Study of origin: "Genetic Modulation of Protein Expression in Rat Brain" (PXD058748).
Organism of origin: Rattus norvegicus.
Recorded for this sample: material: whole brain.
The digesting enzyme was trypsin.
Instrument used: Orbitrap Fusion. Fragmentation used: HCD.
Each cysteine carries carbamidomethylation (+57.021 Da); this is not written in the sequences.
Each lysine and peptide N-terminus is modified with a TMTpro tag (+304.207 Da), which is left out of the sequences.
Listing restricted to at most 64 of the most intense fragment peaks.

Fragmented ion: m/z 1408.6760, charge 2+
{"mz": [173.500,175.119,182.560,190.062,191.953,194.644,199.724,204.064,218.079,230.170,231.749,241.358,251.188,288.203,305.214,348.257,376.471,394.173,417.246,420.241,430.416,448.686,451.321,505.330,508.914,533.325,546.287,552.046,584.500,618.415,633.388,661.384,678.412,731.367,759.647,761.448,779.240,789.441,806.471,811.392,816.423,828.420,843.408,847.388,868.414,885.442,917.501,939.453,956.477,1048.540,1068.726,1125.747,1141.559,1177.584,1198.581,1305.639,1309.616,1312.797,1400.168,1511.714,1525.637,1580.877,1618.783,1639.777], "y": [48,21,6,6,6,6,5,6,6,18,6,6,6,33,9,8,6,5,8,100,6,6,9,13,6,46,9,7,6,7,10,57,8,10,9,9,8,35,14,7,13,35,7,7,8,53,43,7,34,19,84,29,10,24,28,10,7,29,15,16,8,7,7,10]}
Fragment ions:
mz,ion
175.12,y_1 +R
288.20,y_2 +L
417.25,y_3 +E
546.29,y_4 +E
731.37,y_6 +GQ
828.42,y_7 +P
885.44,y_8 +G
956.48,y_9 +A
1141.56,y_11 +GQ
1198.58,y_12 +G
1511.71,y_15 +GQQ
1639.78,y_16 +Q
420.24,b_1 +D
533.33,b_2 +L
661.38,b_3 +Q
789.44,b_4 +Q
917.50,b_5 +Q
1048.54,b_6 +M
1177.58,b_7 +E
1305.64,b_8 +Q
1618.78,b_11 +GQQ
811.39,y_7-NH3
868.41,y_8-NH3
939.45,y_9-NH3
1309.62,y_13-NH3
505.33,a_2
633.39,a_3
761.45,a_4
1400.17,p-NH3²⁺
305.21,whole tag
Peptide: DLQQQMEQGQQGGQAGPGQEELR
Confidence: confident, 99%
Alternatives: none close
PTMs: only the fixed ones; Molecular formula: C108[13C]7H187N35[15N]2O43S; Calculated monoisotopic mass: 2815.3480 Da; Matched intensity: 63%